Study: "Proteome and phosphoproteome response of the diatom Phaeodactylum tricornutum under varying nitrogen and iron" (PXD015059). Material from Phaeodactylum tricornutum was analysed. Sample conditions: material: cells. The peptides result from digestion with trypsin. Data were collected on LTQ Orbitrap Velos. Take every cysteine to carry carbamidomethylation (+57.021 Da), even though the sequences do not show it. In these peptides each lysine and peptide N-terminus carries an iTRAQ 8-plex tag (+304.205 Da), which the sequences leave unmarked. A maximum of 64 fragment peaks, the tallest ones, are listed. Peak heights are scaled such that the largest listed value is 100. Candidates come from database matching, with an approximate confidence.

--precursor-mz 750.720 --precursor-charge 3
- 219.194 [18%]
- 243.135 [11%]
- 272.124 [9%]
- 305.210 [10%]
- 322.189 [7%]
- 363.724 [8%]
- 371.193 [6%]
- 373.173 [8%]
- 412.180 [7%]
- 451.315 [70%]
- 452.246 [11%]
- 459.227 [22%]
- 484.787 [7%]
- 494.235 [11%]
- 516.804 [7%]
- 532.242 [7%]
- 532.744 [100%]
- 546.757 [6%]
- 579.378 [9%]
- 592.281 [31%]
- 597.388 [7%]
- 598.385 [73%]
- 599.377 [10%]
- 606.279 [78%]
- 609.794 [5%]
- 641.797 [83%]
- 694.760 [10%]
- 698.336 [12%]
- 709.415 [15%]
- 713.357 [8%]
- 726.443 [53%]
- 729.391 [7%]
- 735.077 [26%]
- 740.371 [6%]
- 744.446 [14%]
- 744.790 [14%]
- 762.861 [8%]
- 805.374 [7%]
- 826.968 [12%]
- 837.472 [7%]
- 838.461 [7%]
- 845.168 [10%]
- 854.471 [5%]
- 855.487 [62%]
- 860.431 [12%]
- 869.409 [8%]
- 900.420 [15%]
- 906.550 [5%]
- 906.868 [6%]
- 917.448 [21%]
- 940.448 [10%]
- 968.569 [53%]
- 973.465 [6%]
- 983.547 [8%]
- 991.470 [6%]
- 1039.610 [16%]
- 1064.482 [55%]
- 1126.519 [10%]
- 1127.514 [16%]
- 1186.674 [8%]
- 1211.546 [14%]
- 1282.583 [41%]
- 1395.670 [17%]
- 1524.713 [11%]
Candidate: M[Oxidation]FNFGM[Oxidation]FALEQFK (prob. 99%)
Theoretical neutral mass: 2249.1474 Da | Cleavages seen: 11 of 12 | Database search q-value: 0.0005 | Neutral mass: 2249.138 Da
Ion assignments:
- 219.194 [18%] "n/a"
- 243.135 [11%] "int. LE"
- 272.124 [9%] "n/a"
- 305.210 [10%] "cleaved tag"
- 322.189 [7%] "n/a"
- 363.724 [8%] "y3++"
- 371.193 [6%] "int. LEQ"
- 373.173 [8%] "n/a"
- 412.180 [7%] "n/a"
- 451.315 [70%] "y1"
- 452.246 [11%] "b1"
- 459.227 [22%] "n/a"
- 484.787 [7%] "y5++"
- 494.235 [11%] "n/a"
- 516.804 [7%] "n/a"
- 532.242 [7%] "n/a"
- 532.744 [100%] "n/a"
- 546.757 [6%] "n/a"
- 579.378 [9%] "n/a"
- 592.281 [31%] "n/a"
- 597.388 [7%] "n/a"
- 598.385 [73%] "y2"
- 599.377 [10%] "n/a"
- 606.279 [78%] "n/a"
- 609.794 [5%] "n/a"
- 641.797 [83%] "n/a"
- 694.760 [10%] "n/a"
- 698.336 [12%] "n/a"
- 709.415 [15%] "y3-NH3"
- 713.357 [8%] "b3"
- 726.443 [53%] "y3"
- 729.391 [7%] "p-CH4SO+++"
- 735.077 [26%] "n/a"
- 740.371 [6%] "n/a"
- 744.446 [14%] "n/a"
- 744.790 [14%] "n/a"
- 762.861 [8%] "n/a"
- 805.374 [7%] "n/a"
- 826.968 [12%] "n/a"
- 837.472 [7%] "y4-H2O"
- 838.461 [7%] "y4-NH3"
- 845.168 [10%] "n/a"
- 854.471 [5%] "n/a"
- 855.487 [62%] "y4"
- 860.431 [12%] "b4"
- 869.409 [8%] "n/a"
- 900.420 [15%] "b5-NH3"
- 906.550 [5%] "n/a"
- 906.868 [6%] "n/a"
- 917.448 [21%] "b5"
- 940.448 [10%] "n/a"
- 968.569 [53%] "y5"
- 973.465 [6%] "n/a"
- 983.547 [8%] "n/a"
- 991.470 [6%] "n/a"
- 1039.610 [16%] "y6"
- 1064.482 [55%] "b6"
- 1126.519 [10%] "n/a"
- 1127.514 [16%] "n/a"
- 1186.674 [8%] "y7"
- 1211.546 [14%] "b7"
- 1282.583 [41%] "b8"
- 1395.670 [17%] "b9"
- 1524.713 [11%] "b10"